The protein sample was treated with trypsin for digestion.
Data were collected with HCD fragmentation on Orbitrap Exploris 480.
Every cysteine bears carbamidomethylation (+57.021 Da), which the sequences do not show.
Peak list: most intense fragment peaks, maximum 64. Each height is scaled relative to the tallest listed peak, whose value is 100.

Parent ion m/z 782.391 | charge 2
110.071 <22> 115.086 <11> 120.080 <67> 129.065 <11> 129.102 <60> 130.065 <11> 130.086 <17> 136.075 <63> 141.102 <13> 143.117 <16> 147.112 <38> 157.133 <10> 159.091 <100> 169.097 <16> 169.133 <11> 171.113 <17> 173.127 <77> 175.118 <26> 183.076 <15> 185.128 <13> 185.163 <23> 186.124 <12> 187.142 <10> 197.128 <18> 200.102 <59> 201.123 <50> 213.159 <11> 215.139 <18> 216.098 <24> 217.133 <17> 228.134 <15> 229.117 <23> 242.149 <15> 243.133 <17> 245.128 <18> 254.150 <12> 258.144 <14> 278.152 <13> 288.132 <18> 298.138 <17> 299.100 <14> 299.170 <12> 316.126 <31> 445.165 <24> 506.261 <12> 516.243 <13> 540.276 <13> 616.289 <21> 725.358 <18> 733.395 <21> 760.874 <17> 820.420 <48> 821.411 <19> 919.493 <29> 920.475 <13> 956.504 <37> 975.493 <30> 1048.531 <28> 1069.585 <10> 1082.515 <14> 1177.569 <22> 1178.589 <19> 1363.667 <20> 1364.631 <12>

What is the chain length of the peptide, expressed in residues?
Residues: 14.

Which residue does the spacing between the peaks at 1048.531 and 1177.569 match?
The spacing comes out at 129.038. That corresponds to glutamate (E), residue mass 129.043.

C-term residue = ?
Lysine, written K.

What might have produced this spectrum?
1. TVWEEVSGGLDIMK: 0.99

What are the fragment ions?
y1-H2O 129.102
y1-NH3 130.086
y1 147.112
imm(W) 159.091
a2 173.127
b2 201.123
int GGL 228.134
y2 278.152
y4 506.261
b4 516.243
y7 733.395
y8 820.420
y9 919.493
y10 1048.531
y11 1177.569
y12 1363.667

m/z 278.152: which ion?
The peak at m/z 278.152 belongs to y2, i.e. the last 2 residues (MK), charge 1+.

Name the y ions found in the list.
y1, y2, y4, y7, y8, y9, y10, y11 and y12.

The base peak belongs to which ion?
mz=159.091; ion=imm(W); description=the immonium ion of tryptophan

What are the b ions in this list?
b2 and b4.